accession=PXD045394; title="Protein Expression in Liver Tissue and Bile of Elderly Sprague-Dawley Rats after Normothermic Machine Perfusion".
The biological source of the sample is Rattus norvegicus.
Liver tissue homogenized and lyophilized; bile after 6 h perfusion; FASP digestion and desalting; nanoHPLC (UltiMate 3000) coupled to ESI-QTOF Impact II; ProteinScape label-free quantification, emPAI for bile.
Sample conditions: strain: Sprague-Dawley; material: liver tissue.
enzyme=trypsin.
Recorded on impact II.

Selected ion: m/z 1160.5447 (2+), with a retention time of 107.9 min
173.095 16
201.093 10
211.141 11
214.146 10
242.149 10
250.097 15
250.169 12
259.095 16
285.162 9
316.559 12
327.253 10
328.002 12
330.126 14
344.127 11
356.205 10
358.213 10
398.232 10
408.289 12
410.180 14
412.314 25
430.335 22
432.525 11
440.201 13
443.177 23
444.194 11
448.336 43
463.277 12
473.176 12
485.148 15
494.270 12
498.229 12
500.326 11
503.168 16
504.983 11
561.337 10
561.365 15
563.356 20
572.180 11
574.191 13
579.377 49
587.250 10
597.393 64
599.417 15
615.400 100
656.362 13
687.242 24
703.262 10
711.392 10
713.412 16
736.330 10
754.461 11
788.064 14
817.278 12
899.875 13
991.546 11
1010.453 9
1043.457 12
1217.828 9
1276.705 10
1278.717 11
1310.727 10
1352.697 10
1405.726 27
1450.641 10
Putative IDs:
  [Acetyl]-AAEEEDEVEWVVESIAGFLR 90%
Modified residues: acetylation on the N-terminus
Intensity explained: 9%
Bond coverage: 5 of 19
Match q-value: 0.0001
Order taken from the database: A1-E4, E5-D6, E7-V8, W10-V11, V12-R20
Annotated peaks:
173.095 16 unassigned
201.093 10 unassigned
211.141 11 unassigned
214.146 10 unassigned
242.149 10 unassigned
250.097 15 unassigned
250.169 12 unassigned
259.095 16 unassigned
285.162 9 unassigned
316.559 12 unassigned
327.253 10 unassigned
328.002 12 unassigned
330.126 14 unassigned
344.127 11 unassigned
356.205 10 unassigned
358.213 10 unassigned
398.232 10 unassigned
408.289 12 unassigned
410.180 14 unassigned
412.314 25 unassigned
430.335 22 unassigned
432.525 11 unassigned
440.201 13 unassigned
443.177 23 b4
444.194 11 unassigned
448.336 43 unassigned
463.277 12 unassigned
473.176 12 unassigned
485.148 15 unassigned
494.270 12 unassigned
498.229 12 unassigned
500.326 11 unassigned
503.168 16 unassigned
504.983 11 unassigned
561.337 10 unassigned
561.365 15 unassigned
563.356 20 unassigned
572.180 11 unassigned
574.191 13 unassigned
579.377 49 unassigned
587.250 10 unassigned
597.393 64 unassigned
599.417 15 unassigned
615.400 100 unassigned
656.362 13 unassigned
687.242 24 b6
703.262 10 unassigned
711.392 10 unassigned
713.412 16 unassigned
736.330 10 unassigned
754.461 11 unassigned
788.064 14 unassigned
817.278 12 unassigned
899.875 13 unassigned
991.546 11 y9
1010.453 9 unassigned
1043.457 12 unassigned
1217.828 9 unassigned
1276.705 10 y11
1278.717 11 unassigned
1310.727 10 unassigned
1352.697 10 unassigned
1405.726 27 y12
1450.641 10 unassigned